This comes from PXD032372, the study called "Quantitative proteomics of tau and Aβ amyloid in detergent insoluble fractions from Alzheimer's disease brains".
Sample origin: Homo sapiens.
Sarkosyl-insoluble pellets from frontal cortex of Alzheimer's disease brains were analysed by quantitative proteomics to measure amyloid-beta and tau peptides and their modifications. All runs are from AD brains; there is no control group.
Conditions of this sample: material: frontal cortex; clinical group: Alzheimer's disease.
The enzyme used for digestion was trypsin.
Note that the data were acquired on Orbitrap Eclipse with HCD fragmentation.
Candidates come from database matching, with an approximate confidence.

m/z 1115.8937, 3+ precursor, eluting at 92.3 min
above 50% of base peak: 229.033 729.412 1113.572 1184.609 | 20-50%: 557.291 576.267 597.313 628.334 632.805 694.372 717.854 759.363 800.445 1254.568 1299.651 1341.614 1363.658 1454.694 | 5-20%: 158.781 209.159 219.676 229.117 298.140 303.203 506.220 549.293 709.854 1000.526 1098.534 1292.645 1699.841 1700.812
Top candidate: AFNNKGDGPYSLVAVINSAQDAPSEAPTEVGVK [good, 90%]
Mods: none | Elemental formula: C146H229N39O51 | Precursor mass error: +2.0 ppm | Explained intensity: 50% | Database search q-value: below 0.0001
Fragment ions: 229.117 = internal EV, 298.140 = internal EAP, 303.203 = y3, 557.291 = y11 2+, 576.267 = b11 2+, 632.805 = b12 2+, 717.854 = b14 2+, 729.412 = y7, 800.445 = y8, 1113.572 = y11, 1184.609 = y12, 1299.651 = y13, 1363.658 = b13, 1699.841 = y17